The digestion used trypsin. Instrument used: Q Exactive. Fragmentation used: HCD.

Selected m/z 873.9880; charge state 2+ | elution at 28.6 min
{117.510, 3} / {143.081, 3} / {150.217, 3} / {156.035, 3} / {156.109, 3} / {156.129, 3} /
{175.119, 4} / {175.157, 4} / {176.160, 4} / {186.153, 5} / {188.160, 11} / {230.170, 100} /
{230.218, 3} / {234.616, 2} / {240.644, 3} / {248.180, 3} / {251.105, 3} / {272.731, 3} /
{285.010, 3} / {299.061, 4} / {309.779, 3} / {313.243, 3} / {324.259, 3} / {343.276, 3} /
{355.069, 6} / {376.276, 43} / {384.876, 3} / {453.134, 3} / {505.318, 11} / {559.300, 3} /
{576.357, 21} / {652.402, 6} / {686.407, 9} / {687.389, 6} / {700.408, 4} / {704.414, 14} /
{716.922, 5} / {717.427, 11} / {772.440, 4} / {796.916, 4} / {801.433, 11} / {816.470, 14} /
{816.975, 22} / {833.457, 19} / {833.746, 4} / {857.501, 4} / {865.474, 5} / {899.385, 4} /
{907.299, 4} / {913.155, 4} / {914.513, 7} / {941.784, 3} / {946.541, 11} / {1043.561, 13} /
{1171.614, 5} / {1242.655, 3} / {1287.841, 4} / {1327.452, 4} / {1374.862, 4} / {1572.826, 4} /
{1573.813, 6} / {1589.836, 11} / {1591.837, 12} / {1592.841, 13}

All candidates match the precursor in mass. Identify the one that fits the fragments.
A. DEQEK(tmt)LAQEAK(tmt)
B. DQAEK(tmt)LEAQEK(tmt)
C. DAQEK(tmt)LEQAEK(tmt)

Candidate C, DAQEK(tmt)LEQAEK(tmt). Matched fragment ions of the b and y series: 7 for A, 12 for B and 14 for C.

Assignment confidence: 99%
Fragment assignments: [(230.170, "cleaved tag"), (376.276, "y1"), (816.975, "y10++ iso1"), (576.357, "y3"), (833.457, "y5"), (816.470, "y10++"), (704.414, "y4"), (1043.561, "b7"), (801.433, "b5"), (505.318, "y2"), (946.541, "y6"), (686.407, "y4-H2O"), (914.513, "b6"), (652.402, "y7++"), (687.389, "y4-NH3"), (1171.614, "b8"), (865.474, "precursor-NH3++"), (716.922, "y8++"), (772.440, "y9-NH3++"), (1242.655, "b9")]